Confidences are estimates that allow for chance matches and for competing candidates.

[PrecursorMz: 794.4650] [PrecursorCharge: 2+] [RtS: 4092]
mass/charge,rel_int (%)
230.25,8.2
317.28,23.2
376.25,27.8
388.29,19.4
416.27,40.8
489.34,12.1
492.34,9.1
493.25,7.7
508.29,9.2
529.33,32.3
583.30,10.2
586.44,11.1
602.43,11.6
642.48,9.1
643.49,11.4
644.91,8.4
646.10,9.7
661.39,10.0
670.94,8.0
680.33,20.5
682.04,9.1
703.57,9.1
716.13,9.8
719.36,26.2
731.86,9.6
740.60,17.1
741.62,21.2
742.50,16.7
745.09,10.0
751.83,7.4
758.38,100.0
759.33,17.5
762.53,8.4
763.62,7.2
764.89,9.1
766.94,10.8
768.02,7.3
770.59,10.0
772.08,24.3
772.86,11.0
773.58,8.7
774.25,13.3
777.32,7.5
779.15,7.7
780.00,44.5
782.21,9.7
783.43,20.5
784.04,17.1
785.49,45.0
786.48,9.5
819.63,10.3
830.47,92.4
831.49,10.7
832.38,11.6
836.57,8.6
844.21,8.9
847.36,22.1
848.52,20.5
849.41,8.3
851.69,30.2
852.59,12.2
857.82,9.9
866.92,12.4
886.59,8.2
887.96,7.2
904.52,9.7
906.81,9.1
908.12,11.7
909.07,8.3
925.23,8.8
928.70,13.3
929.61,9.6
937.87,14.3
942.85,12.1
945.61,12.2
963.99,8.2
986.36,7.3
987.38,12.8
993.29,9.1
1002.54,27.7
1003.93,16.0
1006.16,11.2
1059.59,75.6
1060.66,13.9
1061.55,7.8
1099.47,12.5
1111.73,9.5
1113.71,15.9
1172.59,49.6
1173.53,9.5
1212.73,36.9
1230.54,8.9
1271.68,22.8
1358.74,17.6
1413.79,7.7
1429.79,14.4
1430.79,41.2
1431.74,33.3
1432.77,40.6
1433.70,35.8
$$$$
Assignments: 376.25 y1, 489.34 y2, 602.43 y3, 830.47 y4, 945.61 y5, 1002.54 y6, 1059.59 y7, 1172.59 y8, 1271.68 y9, 317.28 b1, 416.27 b2, 529.33 b3, 586.44 b4, 643.49 b5, 758.38 b6, 986.36 b7, 1099.47 b8, 1212.73 b9, 388.29 a2, 785.49 prec-H2O++, 759.33 b6 isotope, 831.49 y4 isotope, 1060.66 y7 isotope, 1173.53 y8 isotope
Potential peptides:
  (+229.16)-SVLGGDC(+125.05)LLK(+229.16) (prob. 99%)
Precursor mass error: +2.9 ppm
Bond coverage: 9 of 9
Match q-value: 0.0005
Measured neutral mass: 1586.915 Da

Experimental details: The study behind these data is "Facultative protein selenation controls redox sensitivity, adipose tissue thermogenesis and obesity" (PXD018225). The origin of the sample is Mus musculus. Digestion: trypsin. For these measurements the instrument was LTQ Orbitrap Velos and fragmentation was done by CID. Fragment m/z values are accurate only to about 0.5.